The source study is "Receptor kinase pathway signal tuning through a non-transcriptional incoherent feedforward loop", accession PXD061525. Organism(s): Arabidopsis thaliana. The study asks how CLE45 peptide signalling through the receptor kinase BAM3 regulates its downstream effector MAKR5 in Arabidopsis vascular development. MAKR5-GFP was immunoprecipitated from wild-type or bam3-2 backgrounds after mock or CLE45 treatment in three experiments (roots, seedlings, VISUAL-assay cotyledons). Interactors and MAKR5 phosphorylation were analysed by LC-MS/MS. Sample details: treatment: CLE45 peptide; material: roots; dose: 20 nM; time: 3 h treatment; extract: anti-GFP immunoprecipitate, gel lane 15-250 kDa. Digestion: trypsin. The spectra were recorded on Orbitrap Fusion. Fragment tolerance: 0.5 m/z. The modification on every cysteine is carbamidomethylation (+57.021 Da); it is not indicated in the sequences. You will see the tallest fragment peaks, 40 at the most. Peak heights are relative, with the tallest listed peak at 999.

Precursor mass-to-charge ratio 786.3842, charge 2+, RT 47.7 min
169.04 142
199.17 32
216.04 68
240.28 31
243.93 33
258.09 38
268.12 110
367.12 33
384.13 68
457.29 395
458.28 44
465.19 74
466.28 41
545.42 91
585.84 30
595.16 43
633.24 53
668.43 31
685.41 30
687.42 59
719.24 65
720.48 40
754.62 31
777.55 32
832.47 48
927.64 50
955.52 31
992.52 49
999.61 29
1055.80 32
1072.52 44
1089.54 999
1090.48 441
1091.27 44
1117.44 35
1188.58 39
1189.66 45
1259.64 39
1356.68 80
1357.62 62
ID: NTPAVPCIFDPQGR
Certainty: very strong
Alternative assignments: none
Calculated mass: 1570.7562 Da | Mass error: -1.5 ppm | Order taken from the database: N1-T2, F9-D10, P11-R14
Explained peaks: 457.29: y4; 719.24: y6 +FD; 832.47: y7 +I; 992.52: y8 +C; 1089.54: y9 +P; 545.42: y9^2; 1188.58: y10 +V; 1259.64: y11 +A; 1356.68: y12 +P; 216.04: b2 +NT; 384.13: b4 +PA; 1072.52: y9-NH3; 585.84: y10-H2O^2; 199.17: b2-NH3; 367.12: b4-NH3; 465.19: b5-H2O; 777.55: precursor-H2O^2; 458.28: y4 isotope; 1090.48: y9 isotope; 1357.62: y12 isotope